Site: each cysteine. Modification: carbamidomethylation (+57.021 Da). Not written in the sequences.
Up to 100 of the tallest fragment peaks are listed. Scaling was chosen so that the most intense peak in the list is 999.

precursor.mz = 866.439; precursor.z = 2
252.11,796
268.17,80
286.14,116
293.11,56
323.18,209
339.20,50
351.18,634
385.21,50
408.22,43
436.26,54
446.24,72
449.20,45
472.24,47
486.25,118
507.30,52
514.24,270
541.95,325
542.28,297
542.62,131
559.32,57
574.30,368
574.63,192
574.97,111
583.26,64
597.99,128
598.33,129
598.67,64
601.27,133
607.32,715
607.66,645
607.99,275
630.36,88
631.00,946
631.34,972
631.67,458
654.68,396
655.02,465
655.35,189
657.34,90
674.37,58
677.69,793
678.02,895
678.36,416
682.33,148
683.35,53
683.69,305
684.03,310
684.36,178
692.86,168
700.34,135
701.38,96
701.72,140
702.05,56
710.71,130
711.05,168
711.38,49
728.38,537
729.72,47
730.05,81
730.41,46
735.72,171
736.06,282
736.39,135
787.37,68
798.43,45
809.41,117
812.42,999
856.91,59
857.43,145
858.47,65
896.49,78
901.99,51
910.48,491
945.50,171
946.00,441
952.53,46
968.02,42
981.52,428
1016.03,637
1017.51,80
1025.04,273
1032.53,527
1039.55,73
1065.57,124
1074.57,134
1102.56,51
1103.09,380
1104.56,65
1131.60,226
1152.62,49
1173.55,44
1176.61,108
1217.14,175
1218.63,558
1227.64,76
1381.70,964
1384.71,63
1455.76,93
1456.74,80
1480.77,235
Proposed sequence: GGHVYSVSSEVALAEAR
Certainty: confident
Molecular formula: C74H118N22O26 | Explained intensity: 25% | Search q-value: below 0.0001 | Source protein: Peptidase, U32 family (MXAN_5839, Q1D047) | Stretches of unproven order: E10-V11, A14-R17
Marked peaks: 446.24 (y4); 559.32 (y5); 630.36 (y6); 858.47 (y8); 945.50 (y9); 1032.53 (y10); 1131.60 (y11); 1218.63 (y12); 1381.70 (y13); 1480.77 (y14); 809.41 (y15++); 252.11 (b3); 351.18 (b4); 514.24 (b5); 601.27 (b6); 700.34 (b7); 787.37 (b8); 1173.55 (b12); 583.26 (b6-H2O); 682.33 (b7-H2O); 323.18 (a4); 486.25 (a5); 857.43 (precursor-H2O++); 385.21 (internal ALAE)

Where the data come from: Organism(s): Myxococcus xanthus DK 1622. Conditions of this sample: strain: DK1622 background; material: cells. The proteins had been digested by trypsin. The peptide ions were fragmented by HCD; the mass spectrometer was Orbitrap Exploris 480.